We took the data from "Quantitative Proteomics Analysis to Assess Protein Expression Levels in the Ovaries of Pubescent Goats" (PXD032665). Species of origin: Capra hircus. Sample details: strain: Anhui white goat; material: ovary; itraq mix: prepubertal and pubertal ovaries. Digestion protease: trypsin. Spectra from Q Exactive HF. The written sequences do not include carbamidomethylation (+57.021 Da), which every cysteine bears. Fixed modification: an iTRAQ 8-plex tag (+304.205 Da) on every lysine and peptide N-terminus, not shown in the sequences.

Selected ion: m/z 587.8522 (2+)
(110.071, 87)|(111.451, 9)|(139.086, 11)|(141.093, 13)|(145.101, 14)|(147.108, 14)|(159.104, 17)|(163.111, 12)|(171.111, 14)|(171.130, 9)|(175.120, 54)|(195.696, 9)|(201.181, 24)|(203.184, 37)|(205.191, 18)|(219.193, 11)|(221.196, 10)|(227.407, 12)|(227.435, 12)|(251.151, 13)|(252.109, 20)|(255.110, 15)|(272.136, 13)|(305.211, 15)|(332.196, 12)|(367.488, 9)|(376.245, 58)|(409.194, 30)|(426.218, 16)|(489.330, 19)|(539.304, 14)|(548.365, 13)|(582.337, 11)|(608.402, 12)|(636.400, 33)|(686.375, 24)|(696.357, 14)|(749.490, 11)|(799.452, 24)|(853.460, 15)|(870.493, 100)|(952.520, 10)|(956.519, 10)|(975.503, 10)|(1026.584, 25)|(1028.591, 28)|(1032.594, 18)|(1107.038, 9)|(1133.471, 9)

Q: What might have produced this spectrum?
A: ALFLHNR (95%)

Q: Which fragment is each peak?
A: {"y1": 175.120, "y3": 426.218, "y4": 539.304, "y5": 686.375, "y6": 799.452, "b1": 376.245, "b2": 489.330, "b3": 636.400, "b4": 749.490, "y2-NH3": 272.136, "y3-NH3": 409.194, "a3": 608.402, "immonium H": 110.071, "whole tag": 305.211}

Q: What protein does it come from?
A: Integrin alpha-V (J7H550), residues 541 to 547 (other genes whose proteins hold it: 4).

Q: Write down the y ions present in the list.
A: y1, y3, y4, y5 and y6.

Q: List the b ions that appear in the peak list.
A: b1, b2, b3 and b4.